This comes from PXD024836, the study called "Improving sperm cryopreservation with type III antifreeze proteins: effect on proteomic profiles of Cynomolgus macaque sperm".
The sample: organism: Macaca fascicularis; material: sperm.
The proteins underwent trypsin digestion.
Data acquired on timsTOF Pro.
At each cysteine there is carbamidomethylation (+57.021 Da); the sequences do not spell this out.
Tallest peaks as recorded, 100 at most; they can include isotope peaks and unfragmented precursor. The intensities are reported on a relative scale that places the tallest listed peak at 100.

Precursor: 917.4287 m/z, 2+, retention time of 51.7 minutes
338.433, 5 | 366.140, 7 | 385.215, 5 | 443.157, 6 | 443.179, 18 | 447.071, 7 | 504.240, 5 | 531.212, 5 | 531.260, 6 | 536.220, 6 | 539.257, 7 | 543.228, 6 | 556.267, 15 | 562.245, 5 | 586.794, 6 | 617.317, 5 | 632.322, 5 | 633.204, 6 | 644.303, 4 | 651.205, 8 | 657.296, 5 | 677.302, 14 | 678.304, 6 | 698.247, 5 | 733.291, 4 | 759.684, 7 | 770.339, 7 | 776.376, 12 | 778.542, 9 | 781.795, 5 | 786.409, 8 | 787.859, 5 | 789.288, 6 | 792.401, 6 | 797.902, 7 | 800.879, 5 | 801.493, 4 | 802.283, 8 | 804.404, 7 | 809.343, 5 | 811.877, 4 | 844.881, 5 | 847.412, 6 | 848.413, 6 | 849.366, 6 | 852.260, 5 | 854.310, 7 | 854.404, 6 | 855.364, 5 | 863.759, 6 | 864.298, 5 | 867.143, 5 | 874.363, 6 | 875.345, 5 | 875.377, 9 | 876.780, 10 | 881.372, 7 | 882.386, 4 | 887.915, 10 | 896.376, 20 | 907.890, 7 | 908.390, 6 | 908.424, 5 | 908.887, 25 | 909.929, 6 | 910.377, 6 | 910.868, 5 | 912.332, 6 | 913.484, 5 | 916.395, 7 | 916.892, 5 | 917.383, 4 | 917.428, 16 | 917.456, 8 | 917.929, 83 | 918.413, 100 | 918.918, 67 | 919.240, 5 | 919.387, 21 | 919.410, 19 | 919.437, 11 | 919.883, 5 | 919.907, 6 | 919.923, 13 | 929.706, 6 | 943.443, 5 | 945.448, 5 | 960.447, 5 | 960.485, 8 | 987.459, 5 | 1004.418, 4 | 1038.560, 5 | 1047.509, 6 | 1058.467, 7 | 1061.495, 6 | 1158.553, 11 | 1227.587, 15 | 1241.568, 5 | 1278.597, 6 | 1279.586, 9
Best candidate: GGGAAEISCALAVSQEADK
Probability correct: 0.60
Lower-ranked matches: other (confidence 0.40)
Measured neutral mass: 1832.843 Da
Interpreted peaks:
443.179 b(6)
556.267 b(7)
677.302 y(6)
678.304 y(6)+i
776.376 y(7)
787.859 y(15)-NH3^2
847.412 y(8)
848.413 y(8)+i
874.363 b(10)
908.424 parent-H2O^2
917.428 parent^2
960.485 y(9)
987.459 b(11)
1058.467 b(12)
1278.597 y(12)